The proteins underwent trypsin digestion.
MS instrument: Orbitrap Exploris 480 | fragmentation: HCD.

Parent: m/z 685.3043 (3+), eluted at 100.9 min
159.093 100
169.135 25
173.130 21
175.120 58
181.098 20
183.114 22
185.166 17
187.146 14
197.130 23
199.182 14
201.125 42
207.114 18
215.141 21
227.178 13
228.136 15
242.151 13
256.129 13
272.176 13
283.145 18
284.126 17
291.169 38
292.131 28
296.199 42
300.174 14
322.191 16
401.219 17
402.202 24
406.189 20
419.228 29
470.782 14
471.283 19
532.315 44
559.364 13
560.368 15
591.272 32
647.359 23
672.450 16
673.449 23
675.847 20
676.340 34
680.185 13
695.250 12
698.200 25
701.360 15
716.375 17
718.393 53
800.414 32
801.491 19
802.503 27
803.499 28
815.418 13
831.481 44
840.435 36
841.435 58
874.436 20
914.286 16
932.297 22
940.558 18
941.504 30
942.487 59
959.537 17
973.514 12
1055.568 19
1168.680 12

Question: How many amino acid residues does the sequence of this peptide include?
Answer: 16 residues in total.

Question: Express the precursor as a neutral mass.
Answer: 2052.891 Da, where the mass equals 3 times (m/z − 1.00728).

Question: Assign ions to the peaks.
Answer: 291.169 y3 | 419.228 y4 | 532.315 y5 | 718.393 y6 | 831.481 y7 | 959.537 y8 | 698.200 b5 | 932.297 b7 | 401.219 y4-H2O | 402.202 y4-NH3 | 680.185 b5-H2O | 914.286 b7-H2O | 159.093 imm W

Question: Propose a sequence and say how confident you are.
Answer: M(ox)NC(cam)M(ox)EYAYQLWLQGSK (very strong, 99%)

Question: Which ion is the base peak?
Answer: At m/z 159.093: imm W, corresponding to the immonium ion of tryptophan.